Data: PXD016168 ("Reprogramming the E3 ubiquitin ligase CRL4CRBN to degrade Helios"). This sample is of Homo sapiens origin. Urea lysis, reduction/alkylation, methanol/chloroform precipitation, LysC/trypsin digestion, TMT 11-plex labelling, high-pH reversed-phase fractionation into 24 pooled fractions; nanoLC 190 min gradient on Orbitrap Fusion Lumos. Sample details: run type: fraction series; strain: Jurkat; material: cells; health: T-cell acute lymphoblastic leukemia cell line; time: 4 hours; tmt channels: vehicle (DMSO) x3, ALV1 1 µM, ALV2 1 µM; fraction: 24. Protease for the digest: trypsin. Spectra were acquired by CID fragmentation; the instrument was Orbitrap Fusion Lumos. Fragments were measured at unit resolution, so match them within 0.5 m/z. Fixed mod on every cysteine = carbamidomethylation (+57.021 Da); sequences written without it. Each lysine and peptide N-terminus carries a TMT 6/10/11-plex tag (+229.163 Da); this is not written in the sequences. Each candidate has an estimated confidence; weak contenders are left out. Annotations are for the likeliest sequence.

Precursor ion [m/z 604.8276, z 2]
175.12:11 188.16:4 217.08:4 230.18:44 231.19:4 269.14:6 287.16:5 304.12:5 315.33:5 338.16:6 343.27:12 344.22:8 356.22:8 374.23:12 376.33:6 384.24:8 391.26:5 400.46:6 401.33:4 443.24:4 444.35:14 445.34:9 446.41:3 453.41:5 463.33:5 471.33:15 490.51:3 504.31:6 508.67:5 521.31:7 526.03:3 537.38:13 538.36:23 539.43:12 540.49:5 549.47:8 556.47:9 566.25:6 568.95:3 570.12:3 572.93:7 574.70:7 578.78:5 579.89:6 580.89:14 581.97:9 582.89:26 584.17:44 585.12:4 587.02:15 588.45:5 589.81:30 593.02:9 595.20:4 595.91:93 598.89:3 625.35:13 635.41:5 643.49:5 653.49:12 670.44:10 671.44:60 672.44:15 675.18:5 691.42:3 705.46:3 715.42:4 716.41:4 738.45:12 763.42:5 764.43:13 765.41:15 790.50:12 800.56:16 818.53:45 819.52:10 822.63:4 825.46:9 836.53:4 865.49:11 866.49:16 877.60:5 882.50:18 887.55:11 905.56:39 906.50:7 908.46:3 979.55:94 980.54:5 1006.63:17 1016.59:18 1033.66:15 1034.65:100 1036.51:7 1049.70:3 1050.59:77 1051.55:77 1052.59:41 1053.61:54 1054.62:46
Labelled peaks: y(1) +R = 175.12 | y(3) +SE = 391.26 | y(4) +F = 538.36 | y(5) +S = 625.35 | y(6) +L = 738.45 | y(7) +S = 825.46 | y(8) +G = 882.50 | b(2) +PG = 384.24 | b(3) +S = 471.33 | b(5) +LS = 671.44 | b(6) +F = 818.53 | b(7) +S = 905.56 | b(8) +E = 1034.65 | y(2)-17 = 287.16 | y(3)-17 = 374.23 | y(4)-17 = 521.31 | y(8)-17 = 865.49 | b(3)-18 = 453.41 | b(5)-18 = 653.49 | b(6)-18 = 800.56 | b(7)-18 = 887.55 | b(8)-18 = 1016.59 | a(2) = 356.22 | a(4) = 556.47 | a(5) = 643.49 | a(6) = 790.50 | a(7) = 877.60 | a(8) = 1006.63 | precursor-18(2+) = 595.91 | b(5) isotope = 672.44 | b(6) isotope = 819.52 | b(7) isotope = 906.50
Candidates, best first: {"PGSLSFSER": "99%"}
Modifications: only the fixed ones | Formula: C50[13C]4H86N13[15N]O17 | Precursor error: +0.5 ppm | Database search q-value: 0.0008 | Order not fixed by the main ion series: none